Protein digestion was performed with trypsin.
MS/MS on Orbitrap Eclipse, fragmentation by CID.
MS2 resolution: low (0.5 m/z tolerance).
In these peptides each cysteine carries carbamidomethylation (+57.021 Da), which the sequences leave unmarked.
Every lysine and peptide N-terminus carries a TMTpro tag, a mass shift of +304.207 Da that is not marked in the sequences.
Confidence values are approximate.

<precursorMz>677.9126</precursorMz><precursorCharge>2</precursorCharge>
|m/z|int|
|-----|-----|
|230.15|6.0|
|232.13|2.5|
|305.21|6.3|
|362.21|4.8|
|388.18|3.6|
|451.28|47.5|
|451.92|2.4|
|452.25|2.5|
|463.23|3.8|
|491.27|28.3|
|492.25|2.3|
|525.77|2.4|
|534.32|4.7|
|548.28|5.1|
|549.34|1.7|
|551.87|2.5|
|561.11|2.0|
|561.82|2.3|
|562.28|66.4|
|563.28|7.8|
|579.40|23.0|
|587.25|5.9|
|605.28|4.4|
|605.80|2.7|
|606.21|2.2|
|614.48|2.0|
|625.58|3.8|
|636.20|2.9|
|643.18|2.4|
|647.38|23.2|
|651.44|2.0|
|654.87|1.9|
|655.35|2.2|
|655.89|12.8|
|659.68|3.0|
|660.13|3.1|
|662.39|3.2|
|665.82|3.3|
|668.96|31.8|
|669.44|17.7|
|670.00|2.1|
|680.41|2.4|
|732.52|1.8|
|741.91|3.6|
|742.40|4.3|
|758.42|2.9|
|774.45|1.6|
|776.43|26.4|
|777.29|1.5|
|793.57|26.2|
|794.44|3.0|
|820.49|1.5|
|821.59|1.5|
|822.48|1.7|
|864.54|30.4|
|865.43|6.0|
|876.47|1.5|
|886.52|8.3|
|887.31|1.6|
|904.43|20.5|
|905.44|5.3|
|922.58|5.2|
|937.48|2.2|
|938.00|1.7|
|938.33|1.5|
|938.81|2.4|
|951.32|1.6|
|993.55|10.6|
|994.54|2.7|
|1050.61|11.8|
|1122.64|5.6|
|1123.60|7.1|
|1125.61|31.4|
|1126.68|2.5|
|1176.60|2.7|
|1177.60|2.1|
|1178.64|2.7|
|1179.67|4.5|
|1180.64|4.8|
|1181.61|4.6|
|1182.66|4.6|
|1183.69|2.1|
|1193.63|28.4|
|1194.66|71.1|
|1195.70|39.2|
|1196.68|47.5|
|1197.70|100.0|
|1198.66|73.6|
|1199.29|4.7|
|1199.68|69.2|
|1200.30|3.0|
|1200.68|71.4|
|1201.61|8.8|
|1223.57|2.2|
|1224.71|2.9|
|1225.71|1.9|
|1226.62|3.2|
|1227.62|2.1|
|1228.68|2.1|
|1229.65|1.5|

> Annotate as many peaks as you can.
- b3, 562.28
- y1, 451.28
- p-H2O++, 668.96
- y5, 864.54
- b2, 491.27
- b5, 776.43
- y4, 793.57
- a4, 647.38
- y2, 579.40
- b6, 904.43
- y6, 993.55
- b6-H2O, 886.52
- b3 isotope, 563.28
- y5 isotope, 865.43
- b6 isotope, 905.44
- b1, 362.21
- a3, 534.32
- a2, 463.23
- y3-H2O, 662.39
- y4 isotope, 794.44
- b5-H2O, 758.42
- y6 isotope, 994.54
- y3, 680.41
- b2 isotope, 492.25
- b5 isotope, 777.29

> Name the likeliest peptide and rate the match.
#1 GEAITQK - 99%

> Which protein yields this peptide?
Small ribosomal subunit protein bS16 (rpsP, A0A291QH74), residues 118 to 124.